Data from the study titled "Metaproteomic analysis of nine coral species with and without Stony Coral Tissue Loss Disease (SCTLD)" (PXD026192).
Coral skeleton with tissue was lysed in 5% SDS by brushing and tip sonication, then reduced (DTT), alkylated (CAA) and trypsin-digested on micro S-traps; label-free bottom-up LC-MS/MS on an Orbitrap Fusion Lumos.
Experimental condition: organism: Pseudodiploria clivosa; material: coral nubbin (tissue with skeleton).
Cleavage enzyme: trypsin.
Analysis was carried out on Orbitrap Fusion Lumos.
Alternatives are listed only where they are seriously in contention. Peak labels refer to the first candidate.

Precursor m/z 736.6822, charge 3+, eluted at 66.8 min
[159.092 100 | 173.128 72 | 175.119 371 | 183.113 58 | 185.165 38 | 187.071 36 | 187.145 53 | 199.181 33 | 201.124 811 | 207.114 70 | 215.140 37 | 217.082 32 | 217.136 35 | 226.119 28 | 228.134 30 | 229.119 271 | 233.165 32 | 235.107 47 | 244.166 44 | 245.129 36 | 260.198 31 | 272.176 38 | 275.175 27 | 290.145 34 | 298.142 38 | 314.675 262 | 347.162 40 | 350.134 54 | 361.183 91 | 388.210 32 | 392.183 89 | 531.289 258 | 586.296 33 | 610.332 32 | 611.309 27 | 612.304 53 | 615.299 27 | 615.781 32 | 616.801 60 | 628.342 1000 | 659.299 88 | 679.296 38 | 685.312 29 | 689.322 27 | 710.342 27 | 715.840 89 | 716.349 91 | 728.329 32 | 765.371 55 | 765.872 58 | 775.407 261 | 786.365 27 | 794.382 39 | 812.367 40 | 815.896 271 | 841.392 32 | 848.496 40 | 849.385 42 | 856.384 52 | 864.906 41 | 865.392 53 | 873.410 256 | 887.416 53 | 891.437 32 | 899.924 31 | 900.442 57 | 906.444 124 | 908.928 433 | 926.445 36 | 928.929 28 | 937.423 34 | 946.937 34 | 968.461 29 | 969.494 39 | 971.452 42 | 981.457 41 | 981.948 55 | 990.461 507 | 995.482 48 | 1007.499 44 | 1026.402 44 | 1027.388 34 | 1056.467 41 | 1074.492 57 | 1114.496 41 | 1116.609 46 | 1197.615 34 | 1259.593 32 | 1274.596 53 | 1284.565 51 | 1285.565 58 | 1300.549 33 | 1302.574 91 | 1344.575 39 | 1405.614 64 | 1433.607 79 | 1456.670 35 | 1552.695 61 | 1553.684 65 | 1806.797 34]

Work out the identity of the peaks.
201.124 [a2], 990.461 [y19++], 908.928 [y18++], 175.119 [y1], 229.119 [b2], 815.896 [y16++], 531.289 [y5], 873.410 [y17++], 361.183 [y3], 392.183 [b3], 715.840 [y14++], 659.299 [y13++], 207.114 [YA-CO internal], 765.872 [y15++ M+1], 765.371 [y15++], 981.948 [y19-NH3++], 350.134 [YAN[Deamidated] internal], 235.107 [YA internal], 981.457 [y19-H2O++], 864.906 [y17-NH3++], 679.296 [b6], 187.071 [AN[Deamidated] internal], 290.145 [y2], 1300.549 [y13-NH3], 217.082 [N[Deamidated]T internal], 615.781 [y12++], 891.437 [b8], 899.924 [y18-H2O++]

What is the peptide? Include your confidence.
{"DLYAN[Deamidated]TVLSGGSTM[Oxidation]YSGIADR": 0.98}

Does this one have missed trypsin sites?
Missed cleavages: none.